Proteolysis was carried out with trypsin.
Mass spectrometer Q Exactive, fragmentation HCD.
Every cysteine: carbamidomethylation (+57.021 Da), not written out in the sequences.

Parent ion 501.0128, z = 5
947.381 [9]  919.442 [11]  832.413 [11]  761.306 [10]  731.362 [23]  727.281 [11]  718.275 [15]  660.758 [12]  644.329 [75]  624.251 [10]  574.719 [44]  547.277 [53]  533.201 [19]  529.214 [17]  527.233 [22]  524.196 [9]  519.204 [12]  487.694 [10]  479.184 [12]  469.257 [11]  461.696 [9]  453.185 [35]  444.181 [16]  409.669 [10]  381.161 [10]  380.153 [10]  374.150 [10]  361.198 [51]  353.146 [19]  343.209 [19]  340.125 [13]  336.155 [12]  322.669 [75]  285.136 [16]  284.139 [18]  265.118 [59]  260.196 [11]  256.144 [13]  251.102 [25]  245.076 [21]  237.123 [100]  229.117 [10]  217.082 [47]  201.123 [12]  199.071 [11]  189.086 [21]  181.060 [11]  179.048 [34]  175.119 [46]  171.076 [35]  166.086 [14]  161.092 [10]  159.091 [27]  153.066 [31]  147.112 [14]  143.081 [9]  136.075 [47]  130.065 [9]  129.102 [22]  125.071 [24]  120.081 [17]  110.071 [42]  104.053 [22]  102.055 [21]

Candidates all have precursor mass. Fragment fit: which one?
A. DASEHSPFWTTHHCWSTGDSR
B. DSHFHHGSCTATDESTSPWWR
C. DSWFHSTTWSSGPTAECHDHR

Candidate B, DSHFHHGSCTATDESTSPWWR.

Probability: 99%
Fragment assignments: imm(E) = 102.055, imm(H) = 110.071, imm(F) = 120.081, imm(W) = 159.091, int(ST-CO) = 161.092, int(ST-H2O) = 171.076, y1 = 175.119, int(ST) = 189.086, int(TD-H2O) = 199.071, int(TD) = 217.082, int(DE) = 245.076, int(PW-CO) = 256.144, int(PW) = 284.139, int(HF) = 285.136, y4^2 = 322.669, b3 = 340.125, y2 = 361.198, b6^2 = 381.161, b7^2 = 409.669, b8-H2O^2 = 444.181, b8^2 = 453.185, b9-H2O^2 = 524.196, b9^2 = 533.201, y3 = 547.277, b10-H2O^2 = 574.719, b5 = 624.251, y4 = 644.329, b12-H2O^2 = 660.758, b13-H2O^2 = 718.275, b13^2 = 727.281, y5 = 731.362, b6 = 761.306, y6 = 832.413, y7 = 919.442